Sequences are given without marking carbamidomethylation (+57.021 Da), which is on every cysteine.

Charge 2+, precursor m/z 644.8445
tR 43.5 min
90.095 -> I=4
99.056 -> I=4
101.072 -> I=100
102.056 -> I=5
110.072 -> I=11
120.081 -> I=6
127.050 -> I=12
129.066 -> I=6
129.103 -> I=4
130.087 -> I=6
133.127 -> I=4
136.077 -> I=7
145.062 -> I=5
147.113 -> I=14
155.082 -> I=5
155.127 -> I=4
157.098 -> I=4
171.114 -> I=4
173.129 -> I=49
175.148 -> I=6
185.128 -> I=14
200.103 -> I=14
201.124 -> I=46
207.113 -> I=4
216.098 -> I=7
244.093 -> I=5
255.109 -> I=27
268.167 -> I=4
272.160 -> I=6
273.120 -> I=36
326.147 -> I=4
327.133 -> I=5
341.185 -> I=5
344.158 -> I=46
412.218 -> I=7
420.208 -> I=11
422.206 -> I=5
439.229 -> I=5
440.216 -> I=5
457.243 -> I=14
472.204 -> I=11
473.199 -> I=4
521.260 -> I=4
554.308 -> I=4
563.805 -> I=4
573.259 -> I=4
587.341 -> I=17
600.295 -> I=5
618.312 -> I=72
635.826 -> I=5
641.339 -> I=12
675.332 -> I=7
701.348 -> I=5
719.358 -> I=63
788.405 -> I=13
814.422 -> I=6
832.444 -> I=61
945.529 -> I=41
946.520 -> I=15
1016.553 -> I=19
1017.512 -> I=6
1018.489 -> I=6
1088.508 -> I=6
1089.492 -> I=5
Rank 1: GSQALLTPTSADK
Confidence: high, 99%
Molecular formula: C54H93N15O21
Monoisotopic mass: 1287.6670 Da
Matched intensity: 64%
Bond coverage: 9 of 12
Species: Homo sapiens
Observed mass: 1287.674 Da
Order not fixed by the main ion series: G1-S2, S10-D12
Fragment annotation:
90.095 -> I=4 n/a
99.056 -> I=4 n/a
101.072 -> I=100 Q immonium
102.056 -> I=5 n/a
110.072 -> I=11 n/a
120.081 -> I=6 n/a
127.050 -> I=12 b(2)-H2O
129.066 -> I=6 n/a
129.103 -> I=4 y(1)-H2O
130.087 -> I=6 y(1)-NH3
133.127 -> I=4 n/a
136.077 -> I=7 n/a
145.062 -> I=5 b(2)
147.113 -> I=14 y(1)
155.082 -> I=5 n/a
155.127 -> I=4 n/a
157.098 -> I=4 n/a
171.114 -> I=4 n/a
173.129 -> I=49 n/a
175.148 -> I=6 n/a
185.128 -> I=14 internal AL
200.103 -> I=14 internal QA
201.124 -> I=46 n/a
207.113 -> I=4 n/a
216.098 -> I=7 internal SQ
244.093 -> I=5 n/a
255.109 -> I=27 b(3)-H2O
268.167 -> I=4 n/a
272.160 -> I=6 n/a
273.120 -> I=36 b(3)
326.147 -> I=4 b(4)-H2O
327.133 -> I=5 b(4)-NH3
341.185 -> I=5 n/a
344.158 -> I=46 b(4)
412.218 -> I=7 n/a
420.208 -> I=11 y(4)
422.206 -> I=5 n/a
439.229 -> I=5 b(5)-H2O
440.216 -> I=5 b(5)-NH3
457.243 -> I=14 b(5)
472.204 -> I=11 internal PTSAD
473.199 -> I=4 n/a
521.260 -> I=4 y(5)
554.308 -> I=4 n/a
563.805 -> I=4 y(11)-H2O^2
573.259 -> I=4 n/a
587.341 -> I=17 n/a
600.295 -> I=5 y(6)-H2O
618.312 -> I=72 y(6)
635.826 -> I=5 n/a
641.339 -> I=12 n/a
675.332 -> I=7 n/a
701.348 -> I=5 y(7)-H2O
719.358 -> I=63 y(7)
788.405 -> I=13 n/a
814.422 -> I=6 n/a
832.444 -> I=61 y(8)
945.529 -> I=41 y(9)
946.520 -> I=15 n/a
1016.553 -> I=19 n/a
1017.512 -> I=6 n/a
1018.489 -> I=6 n/a
1088.508 -> I=6 n/a
1089.492 -> I=5 n/a

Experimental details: Taxon: Homo sapiens. The sample: material: cultured cells; fraction: HILIC fraction 11. The spectra were recorded with HCD fragmentation.